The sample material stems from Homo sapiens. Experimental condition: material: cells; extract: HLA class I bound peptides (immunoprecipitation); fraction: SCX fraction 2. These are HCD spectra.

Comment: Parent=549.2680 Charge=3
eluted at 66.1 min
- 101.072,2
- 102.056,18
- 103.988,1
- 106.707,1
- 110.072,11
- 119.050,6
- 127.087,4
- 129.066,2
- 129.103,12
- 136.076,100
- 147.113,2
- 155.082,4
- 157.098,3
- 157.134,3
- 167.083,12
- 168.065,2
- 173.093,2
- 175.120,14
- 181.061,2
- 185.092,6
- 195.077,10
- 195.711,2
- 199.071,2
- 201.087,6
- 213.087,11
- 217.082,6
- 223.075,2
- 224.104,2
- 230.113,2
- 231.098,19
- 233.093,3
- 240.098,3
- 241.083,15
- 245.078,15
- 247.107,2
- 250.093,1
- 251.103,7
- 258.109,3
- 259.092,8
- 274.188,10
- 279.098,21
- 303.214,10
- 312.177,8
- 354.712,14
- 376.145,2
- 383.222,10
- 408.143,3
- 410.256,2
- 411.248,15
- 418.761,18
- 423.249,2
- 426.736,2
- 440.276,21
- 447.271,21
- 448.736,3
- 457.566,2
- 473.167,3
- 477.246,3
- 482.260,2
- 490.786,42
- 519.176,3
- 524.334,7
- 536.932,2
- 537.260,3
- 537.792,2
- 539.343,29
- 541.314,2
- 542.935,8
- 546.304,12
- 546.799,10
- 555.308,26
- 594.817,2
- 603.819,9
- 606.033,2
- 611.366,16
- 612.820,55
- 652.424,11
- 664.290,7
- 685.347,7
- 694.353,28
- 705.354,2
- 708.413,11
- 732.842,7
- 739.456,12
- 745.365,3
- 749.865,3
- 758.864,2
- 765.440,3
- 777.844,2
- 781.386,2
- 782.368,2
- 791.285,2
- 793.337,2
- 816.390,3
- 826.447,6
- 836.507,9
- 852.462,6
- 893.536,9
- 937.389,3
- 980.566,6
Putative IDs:
1. QEYDESGPSIVHRK with an M+1 precursor, 85%
2. Q(+0.98)EYDESGPSIVHRK, 5%
Calculated mass: 1643.7903 Da
Backbone bonds with an ion: 12 of 13
Neutral mass: 1644.782 Da (M+1 peak)
Fragment assignments (first sequence):
y1+	147.113
y2+	303.214
y3+	440.276
y4+	539.343
y5+	652.424
y6+	739.456
y7+	836.507
y7++	418.761
y8+	893.536
y8++	447.271
y9+	980.566
y9++	490.786
y10++	555.308
y11++	612.820
y12++	694.353
b2+	258.109
y1-H2O+	129.103
y3-NH3+	423.249
y10-H2O++	546.304
y10-NH3++	546.799
y11-H2O++	603.819
y12-H2O++	685.347
y13-H2O++	749.865
b2-H2O+	240.098
b2-NH3+	241.083
b4-NH3+	519.176
b7-H2O+	791.285
a1+	101.072
a2+	230.113
precursor-H2O+++	542.935
int GP-CO	127.087
int GP	155.082
int PS-CO	157.098
int PS-H2O	167.083
int PS	185.092
int ES-H2O	199.071
int ES	217.082
int DE	245.078
int YD-CO	251.103
int YD	279.098
int EYD	408.143
E immonium	102.056
H immonium	110.072
Y immonium	136.076